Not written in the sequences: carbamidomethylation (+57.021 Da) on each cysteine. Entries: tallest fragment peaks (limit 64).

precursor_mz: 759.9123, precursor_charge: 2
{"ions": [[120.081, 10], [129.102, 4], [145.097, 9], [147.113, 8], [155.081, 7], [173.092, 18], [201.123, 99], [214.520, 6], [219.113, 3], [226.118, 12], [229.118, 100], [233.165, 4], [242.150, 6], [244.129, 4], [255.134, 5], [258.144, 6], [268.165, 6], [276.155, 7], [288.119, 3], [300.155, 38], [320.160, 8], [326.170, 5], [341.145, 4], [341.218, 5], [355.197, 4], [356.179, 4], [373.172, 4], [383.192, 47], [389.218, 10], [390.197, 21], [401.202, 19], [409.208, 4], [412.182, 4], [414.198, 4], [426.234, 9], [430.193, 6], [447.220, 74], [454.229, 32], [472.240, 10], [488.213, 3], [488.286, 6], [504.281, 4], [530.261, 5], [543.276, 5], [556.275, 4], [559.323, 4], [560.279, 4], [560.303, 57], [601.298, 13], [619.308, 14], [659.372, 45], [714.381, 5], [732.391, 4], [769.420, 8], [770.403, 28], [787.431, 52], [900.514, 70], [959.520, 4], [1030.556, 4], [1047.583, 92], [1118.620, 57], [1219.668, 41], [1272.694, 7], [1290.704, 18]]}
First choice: DLATAFIQVLGNEK
Conf.: almost certain
Elemental formula: C68H111N17O22; Precursor mass error: +0.7 ppm; Backbone bonds with an ion: 12 of 13; Precursor neutral mass: 1517.810 Da
Ion assignments: 147.113: y1 | 276.155: y2 | 390.197: y3 | 447.220: y4 | 560.303: y5 | 659.372: y6 | 787.431: y7 | 900.514: y8 | 1047.583: y9 | 1118.620: y10 | 1219.668: y11 | 1290.704: y12 | 229.118: b2 | 300.155: b3 | 401.202: b4 | 472.240: b5 | 619.308: b6 | 732.391: b7 | 959.520: b9 | 129.102: y1-H2O | 258.144: y2-H2O | 373.172: y3-NH3 | 430.193: y4-NH3 | 543.276: y5-NH3 | 769.420: y7-H2O | 770.403: y7-NH3 | 1030.556: y9-NH3 | 1272.694: y12-H2O | 383.192: b4-H2O | 454.229: b5-H2O | 601.298: b6-H2O | 714.381: b7-H2O | 201.123: a2 | 145.097: internal-AT-CO | 155.081: internal-AT-H2O | 173.092: internal-AT | 219.113: internal-AF | 226.118: internal-ATA-H2O | 242.150: internal-IQ | 244.129: internal-ATA | 320.160: internal-TAF | 341.218: internal-IQV | 389.218: internal-FIQ | 414.198: internal-LGNE | 488.286: internal-FIQV | 120.081: immonium F

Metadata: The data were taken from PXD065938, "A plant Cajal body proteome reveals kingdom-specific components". The specimen is from Nicotiana benthamiana. Sample details: material: leaf; extract: streptavidin-enriched biotinylated proteins; treatment: biotin labelling; method: Q Exactive HF, top7; pooled peak list. The proteins underwent trypsin digestion. Fragment m/z values are singly charged equivalents where a charge could be assigned, and as recorded otherwise.